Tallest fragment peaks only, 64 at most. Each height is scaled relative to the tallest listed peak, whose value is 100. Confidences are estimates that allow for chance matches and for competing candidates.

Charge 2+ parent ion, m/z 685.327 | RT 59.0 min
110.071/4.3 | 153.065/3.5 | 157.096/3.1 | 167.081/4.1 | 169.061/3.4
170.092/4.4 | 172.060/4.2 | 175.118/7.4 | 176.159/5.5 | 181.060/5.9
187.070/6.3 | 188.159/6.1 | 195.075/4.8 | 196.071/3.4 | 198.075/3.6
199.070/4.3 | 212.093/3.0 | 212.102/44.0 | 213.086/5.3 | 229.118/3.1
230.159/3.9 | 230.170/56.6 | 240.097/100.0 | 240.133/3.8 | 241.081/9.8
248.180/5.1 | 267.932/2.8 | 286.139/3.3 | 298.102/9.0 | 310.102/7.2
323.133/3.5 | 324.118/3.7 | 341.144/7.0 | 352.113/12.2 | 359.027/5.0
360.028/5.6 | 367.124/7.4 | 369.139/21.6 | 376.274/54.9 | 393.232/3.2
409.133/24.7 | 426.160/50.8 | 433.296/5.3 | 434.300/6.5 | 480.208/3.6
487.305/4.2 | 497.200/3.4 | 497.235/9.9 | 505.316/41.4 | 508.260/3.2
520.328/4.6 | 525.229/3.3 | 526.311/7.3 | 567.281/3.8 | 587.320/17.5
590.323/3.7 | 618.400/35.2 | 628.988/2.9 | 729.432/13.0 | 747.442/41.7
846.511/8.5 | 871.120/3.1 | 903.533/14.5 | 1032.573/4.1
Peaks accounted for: 240.10 b2-98, 230.17 intact tag, 376.27 y1, 426.16 b4-98, 747.44 y4, 505.32 y2, 618.40 y3, 369.14 b3-98, 903.53 y6, 729.43 y4-18, 846.51 y5, 187.07 EG internal, 487.31 y2-18, 1032.57 y7, 169.06 EG-18 internal, 286.14 EGV internal, 525.23 b5-98, 229.12 VE internal, 157.10 GV internal
Hits:
* [+42.0106]-S[+79.9663]QEGVELEK[+229.1629] (confident, 99%)
Modifications: acetylation on the N-terminus, phosphorylation on S1 and a TMT 6/10/11-plex tag on K9; Chemical formula: C52[13C]4H94N12[15N]O24P; Share of listed intensity explained: 61%; Bond coverage: 7 of 8; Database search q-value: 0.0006; Protein match: Shiftless antiviral inhibitor of ribosomal frameshifting protein (SHFL, Q9NUL5); Organism: Homo sapiens; Order not shown by the fragments: S1-Q2

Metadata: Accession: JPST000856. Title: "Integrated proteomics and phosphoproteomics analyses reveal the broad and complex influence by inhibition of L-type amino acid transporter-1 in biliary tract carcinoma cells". Sampled organism(s): Homo sapiens. Sample conditions: strain: KKU-100; material: biliary tract cancer cells; extract: IMAC phosphopeptide enrichment. The protein sample was treated with trypsin for digestion. Tandem mass spectra were obtained on Q Exactive.